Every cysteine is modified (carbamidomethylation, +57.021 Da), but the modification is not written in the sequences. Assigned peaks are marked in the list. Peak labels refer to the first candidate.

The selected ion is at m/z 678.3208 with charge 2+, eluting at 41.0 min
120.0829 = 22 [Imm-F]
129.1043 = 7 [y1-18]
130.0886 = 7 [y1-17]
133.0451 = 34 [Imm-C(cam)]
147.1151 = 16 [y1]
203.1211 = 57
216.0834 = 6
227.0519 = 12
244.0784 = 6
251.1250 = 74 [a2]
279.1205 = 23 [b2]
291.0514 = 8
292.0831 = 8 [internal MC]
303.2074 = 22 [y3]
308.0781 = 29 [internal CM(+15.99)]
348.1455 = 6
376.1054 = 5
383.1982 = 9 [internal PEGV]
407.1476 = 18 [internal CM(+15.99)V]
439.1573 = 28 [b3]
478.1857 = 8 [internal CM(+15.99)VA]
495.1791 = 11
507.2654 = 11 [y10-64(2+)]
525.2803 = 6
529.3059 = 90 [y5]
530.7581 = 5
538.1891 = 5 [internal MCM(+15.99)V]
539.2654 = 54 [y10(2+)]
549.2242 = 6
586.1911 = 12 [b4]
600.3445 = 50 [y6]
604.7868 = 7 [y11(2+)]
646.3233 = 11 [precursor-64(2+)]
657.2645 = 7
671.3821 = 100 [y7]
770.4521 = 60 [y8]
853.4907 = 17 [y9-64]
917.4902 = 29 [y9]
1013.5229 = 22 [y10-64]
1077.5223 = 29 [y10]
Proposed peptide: FMCM(+15.99)VAAPEGVK
P(correct): 99%
Formula: C58H94N14O17S3; Calculated monoisotopic mass: 1354.6084 Da; Protein's organism: Brochothrix thermosphacta; Measured neutral mass: 1354.627 Da

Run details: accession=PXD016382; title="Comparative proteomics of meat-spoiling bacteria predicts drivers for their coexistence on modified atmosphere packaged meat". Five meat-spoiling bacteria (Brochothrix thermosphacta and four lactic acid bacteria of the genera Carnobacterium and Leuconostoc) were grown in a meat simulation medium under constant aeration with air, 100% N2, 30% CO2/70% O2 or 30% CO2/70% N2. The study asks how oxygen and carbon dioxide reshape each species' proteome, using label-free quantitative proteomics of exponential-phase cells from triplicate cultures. Proteolytic enzyme: trypsin. Data were collected with HCD fragmentation on Q Exactive HF-X.